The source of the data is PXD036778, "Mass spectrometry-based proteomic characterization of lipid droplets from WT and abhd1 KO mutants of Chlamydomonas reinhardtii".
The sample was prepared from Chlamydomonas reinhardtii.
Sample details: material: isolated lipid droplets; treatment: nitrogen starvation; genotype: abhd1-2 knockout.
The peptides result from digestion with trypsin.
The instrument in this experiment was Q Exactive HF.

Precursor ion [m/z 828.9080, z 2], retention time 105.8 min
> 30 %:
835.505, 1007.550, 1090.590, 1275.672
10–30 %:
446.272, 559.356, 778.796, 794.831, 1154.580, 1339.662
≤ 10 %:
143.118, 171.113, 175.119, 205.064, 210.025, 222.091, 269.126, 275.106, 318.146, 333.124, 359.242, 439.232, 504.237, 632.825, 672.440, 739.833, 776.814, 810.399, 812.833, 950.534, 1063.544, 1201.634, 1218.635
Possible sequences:
1. AVM(ox)GQM(ox)GDYLLSALR	99%
Mods: oxidation on M3 and oxidation on M6
Backbone bonds with an ion: 11 of 14
Protein: Bacterial surface antigen (D15) domain-containing protein (CHLRE_06g308900v5, A0A2K3DRJ6)
Residues: 264-278
Species: Chlamydomonas reinhardtii
Order not fixed by the main ion series: A1-V2, G4-Q5, A13-L14
Annotated peaks: 143.118 (a2), 171.113 (b2), 175.119 (y1), 205.064 (int(M(ox)G)), 318.146 (b3), 333.124 (int(M(ox)GQ)), 359.242 (y3), 439.232 (b5-CH4SO), 446.272 (y4), 559.356 (y5), 632.825 (y11-H2O(2+)), 672.440 (y6), 835.505 (y7), 950.534 (y8), 1007.550 (y9), 1090.590 (y10-CH4SO), 1154.580 (y10), 1275.672 (y12-CH4SO), 1339.662 (y12)